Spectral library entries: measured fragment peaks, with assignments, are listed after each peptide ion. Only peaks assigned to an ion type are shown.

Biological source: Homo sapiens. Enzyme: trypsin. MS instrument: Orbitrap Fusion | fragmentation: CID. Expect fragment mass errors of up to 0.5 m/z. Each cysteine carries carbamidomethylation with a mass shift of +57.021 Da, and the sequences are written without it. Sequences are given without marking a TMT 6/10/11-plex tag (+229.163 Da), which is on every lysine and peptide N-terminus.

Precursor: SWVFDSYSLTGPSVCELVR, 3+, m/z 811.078
274.3 <32> = y2;
480.4 <197> = y8^2;
509.0 <95> = y9^2;
559.4 <73> = y10^2;
649.0 <504> = b9-18^2;
658.0 <92> = b9^2;
676.4 <219> = y5;
699.6 <161> = b10-18^2;
708.3 <407> = b10^2;
728.1 <1000> = b11-18^2;
864.4 <43> = b5;
869.4 <112> = b14-18^2;
878.7 <33> = b14^2;
959.5 <707> = y8;
1016.5 <449> = y9;
1017.5 <229> = y9 iso1;
1070.6 <35> = b17-18^2;
1114.6 <84> = b7;
1115.7 <52> = b7 iso1;
1117.6 <166> = y10;
1118.6 <93> = y10 iso1;
1183.6 <93> = b8-18;
1184.7 <56> = b8-18 iso1;
1201.6 <68> = b8;
1314.7 <84> = b9;
1315.7 <45> = b9 iso1;
1415.7 <63> = b10;
1416.7 <41> = b10 iso1;
1472.8 <72> = b11;
1473.7 <48> = b11 iso1
Estimated probability: 99%

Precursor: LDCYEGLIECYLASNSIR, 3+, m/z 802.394
288.2 <104> = y2;
375.1 <114> = y3;
472.2 <163> = y4-17;
489.2 <266> = y4;
540.8 <156> = b7^2;
558.4 <58> = y5-18;
559.3 <137> = y5-17;
576.4 <616> = y5;
577.4 <70> = y5 iso1;
597.5 <417> = b8^2;
629.3 <57> = y6-18;
630.2 <98> = y6-17;
647.3 <373> = y6;
648.3 <37> = y6 iso1;
661.9 <202> = b9^2;
742.0 <71> = b10^2;
760.6 <233> = y7;
781.4 <54> = b4;
823.5 <282> = b11^2;
880.1 <997> = b12^2;
915.6 <1000> = b13^2;
923.5 <161> = y8;
950.2 <96> = b14-18^2;
959.0 <557> = b14^2;
967.5 <133> = b6;
1050.5 <73> = b16-18^2;
1059.7 <619> = b16^2;
1080.5 <289> = b7;
1081.4 <86> = b7 iso1;
1083.5 <71> = y9;
1107.3 <379> = b17-18^2;
1193.7 <271> = b8;
1212.6 <146> = y10;
1213.7 <43> = y10 iso1;
1322.8 <115> = b9;
1482.7 <50> = b10;
1645.8 <38> = b11
Estimated probability: 99%

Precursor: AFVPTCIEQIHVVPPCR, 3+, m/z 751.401
301.2 <27> = b1;
318.2 <34> = y2-17;
432.8 <158> = y7^2;
529.3 <1000> = y4;
530.3 <190> = y4 iso1;
547.3 <274> = b3;
548.3 <77> = b3 iso1;
618.0 <26> = y10^2;
628.4 <526> = y5;
629.4 <126> = y5 iso1;
695.0 <96> = b10^2;
727.3 <290> = y6;
728.4 <110> = y6 iso1;
763.3 <275> = b11^2;
813.4 <967> = b12^2;
862.4 <585> = b13^2;
864.4 <364> = y7;
865.5 <134> = y7 iso1;
905.5 <92> = b6;
906.6 <42> = b6 iso1;
977.5 <69> = y8;
978.6 <36> = y8 iso1;
1018.5 <77> = b7;
1019.6 <61> = b7 iso1;
1105.6 <23> = y9;
1147.7 <76> = b8;
1148.7 <39> = b8 iso1;
1275.7 <92> = b9;
1276.7 <46> = b9 iso1;
1388.8 <171> = b10
Estimated probability: 99%

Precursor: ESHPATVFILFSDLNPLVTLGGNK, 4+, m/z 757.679
376.2 <138> = y1;
473.3 <90> = y2-17;
490.2 <124> = y2;
547.3 <307> = y3;
548.3 <51> = y3 iso1;
549.9 <70> = b8^2;
587.4 <106> = y4-17;
604.3 <1000> = y4;
605.3 <252> = y4 iso1;
606.5 <440> = b9^2;
662.9 <423> = b10^2;
717.2 <73> = y5;
771.1 <235> = b12-18^2;
780.2 <404> = b12^2;
818.5 <160> = y6;
837.4 <209> = b13^2;
852.3 <52> = b6;
853.0 <110> = y14^2;
894.3 <595> = b14^2;
909.5 <87> = y15^2;
917.4 <56> = y7;
950.8 <176> = b15^2;
1106.1 <341> = b18^2;
1147.0 <56> = b19-18^2;
1156.5 <69> = b19^2
Estimated probability: 99%

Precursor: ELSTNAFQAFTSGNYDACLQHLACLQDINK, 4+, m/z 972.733
376.3 <260> = y1;
490.3 <1000> = y2;
491.4 <374> = y2 iso1;
560.3 <157> = y7^2;
586.3 <176> = y3-17;
603.4 <392> = y3;
718.5 <520> = y4;
719.5 <249> = y4 iso1;
721.2 <484> = y10^2;
829.4 <164> = y5-17;
845.5 <295> = b6;
846.4 <310> = y5;
847.4 <160> = y5 iso1;
931.0 <412> = b15^2;
957.3 <162> = y14^2;
959.6 <272> = y6;
964.5 <491> = a7;
1015.4 <808> = y24^3 or b17-18^2;
1120.5 <374> = b8;
1121.6 <237> = b8 iso1;
1173.5 <274> = b9-18 or y8-17;
1181.9 <606> = y18^2;
1191.7 <243> = b9;
1192.6 <213> = b9 iso1;
1225.5 <321> = y19^2;
1522.2 <462> = y24^2 or b25^2
Estimated probability: 99%